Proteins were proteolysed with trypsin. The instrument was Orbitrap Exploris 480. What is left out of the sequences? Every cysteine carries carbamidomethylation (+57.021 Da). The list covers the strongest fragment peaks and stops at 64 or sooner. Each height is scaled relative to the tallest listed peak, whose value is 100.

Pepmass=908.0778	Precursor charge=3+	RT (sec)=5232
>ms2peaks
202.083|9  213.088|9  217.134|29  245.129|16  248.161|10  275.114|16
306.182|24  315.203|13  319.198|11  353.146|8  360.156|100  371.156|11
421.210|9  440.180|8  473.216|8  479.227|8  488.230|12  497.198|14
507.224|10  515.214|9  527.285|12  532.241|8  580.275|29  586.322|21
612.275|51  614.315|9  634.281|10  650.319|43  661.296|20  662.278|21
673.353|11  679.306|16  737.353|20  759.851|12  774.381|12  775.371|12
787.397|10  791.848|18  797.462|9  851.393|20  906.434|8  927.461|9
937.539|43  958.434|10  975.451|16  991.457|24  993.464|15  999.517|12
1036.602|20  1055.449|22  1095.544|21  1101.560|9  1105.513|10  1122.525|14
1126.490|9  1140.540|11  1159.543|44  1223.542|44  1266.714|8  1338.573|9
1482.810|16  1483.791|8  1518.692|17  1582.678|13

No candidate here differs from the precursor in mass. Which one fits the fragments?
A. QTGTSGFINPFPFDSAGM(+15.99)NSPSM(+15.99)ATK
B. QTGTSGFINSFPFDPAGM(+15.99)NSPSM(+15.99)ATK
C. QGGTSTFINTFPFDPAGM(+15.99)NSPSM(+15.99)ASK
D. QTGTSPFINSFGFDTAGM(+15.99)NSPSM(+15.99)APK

B; QTGTSGFINSFPFDPAGM(+15.99)NSPSM(+15.99)ATK. Looking at matched b and y ions, we get 10 for A, 17 for B, 3 for C and 4 for D.

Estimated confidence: 99%
Assignments: 202.083 = int. NS, 213.088 = b2-NH3, 217.134 = int. FP-CO, 245.129 = int. FP, 248.161 = y2, 319.198 = y3, 360.156 = int. PFD, 371.156 = b4-NH3, 479.227 = int. SFPF, 507.224 = int. FPFD, 515.214 = b6-NH3, 532.241 = b6, 580.275 = y12-CH4SO(2+), 586.322 = y6-CH4SO, 612.275 = y12(2+), 650.319 = y6, 661.296 = b7-H2O, 662.278 = b7-NH3, 673.353 = y7-CH4SO, 679.306 = b7, 737.353 = y7, 759.851 = y15-CH4SO(2+), 774.381 = b8-H2O, 775.371 = b8-NH3, 787.397 = y8-CH4SO, 791.848 = y15(2+), 851.393 = y8, 906.434 = b9, 975.451 = b10-H2O, 991.457 = y10-CH4SO, 993.464 = b10, 1055.449 = y10, 1122.525 = b11-H2O, 1126.490 = y11, 1140.540 = b11, 1159.543 = y12-CH4SO, 1223.542 = y12, 1338.573 = y13, 1518.692 = y15-CH4SO, 1582.678 = y15